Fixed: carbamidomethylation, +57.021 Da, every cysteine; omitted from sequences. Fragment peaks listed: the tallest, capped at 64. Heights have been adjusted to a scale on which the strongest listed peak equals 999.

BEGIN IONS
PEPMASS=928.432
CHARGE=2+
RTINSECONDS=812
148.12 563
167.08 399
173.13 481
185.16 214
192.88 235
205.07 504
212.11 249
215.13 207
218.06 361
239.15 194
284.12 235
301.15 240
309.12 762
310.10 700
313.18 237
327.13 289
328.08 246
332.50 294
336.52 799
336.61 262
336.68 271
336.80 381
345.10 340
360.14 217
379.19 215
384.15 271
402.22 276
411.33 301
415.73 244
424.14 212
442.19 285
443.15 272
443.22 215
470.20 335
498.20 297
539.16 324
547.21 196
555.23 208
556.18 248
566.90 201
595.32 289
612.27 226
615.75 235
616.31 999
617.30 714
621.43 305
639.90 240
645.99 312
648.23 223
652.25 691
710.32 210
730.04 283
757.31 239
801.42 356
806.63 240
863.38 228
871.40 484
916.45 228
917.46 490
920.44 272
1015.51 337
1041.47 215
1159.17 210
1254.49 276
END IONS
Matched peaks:
616.31,y5
801.42,y7
916.45,y8
1015.51,y9
871.40,y16++
212.11,b2
556.18,b5
309.12,b3-NH3
424.14,b4-NH3
539.16,b5-NH3
652.25,b6-NH3
612.27,b12-NH3++
284.12,internal PEG
301.15,internal DGK
345.10,internal NDD
470.20,internal PEGW
555.23,internal PNDDL
617.30,y5 isotope
Leading candidate: NPNDDLTAVDGKPEGWK
Probability correct: 0.90
Monoisotopic mass: 1854.8748 Da; Explained intensity: 34%; Cleavages seen: 7 of 16; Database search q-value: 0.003; Observed mass: 1854.849 Da; Residues whose order the peaks leave open: N3-D5, L6-A8, G11-K12, P13-K17

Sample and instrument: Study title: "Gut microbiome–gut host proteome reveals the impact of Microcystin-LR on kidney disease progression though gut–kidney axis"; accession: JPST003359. Proteins were cut into peptides with trypsin.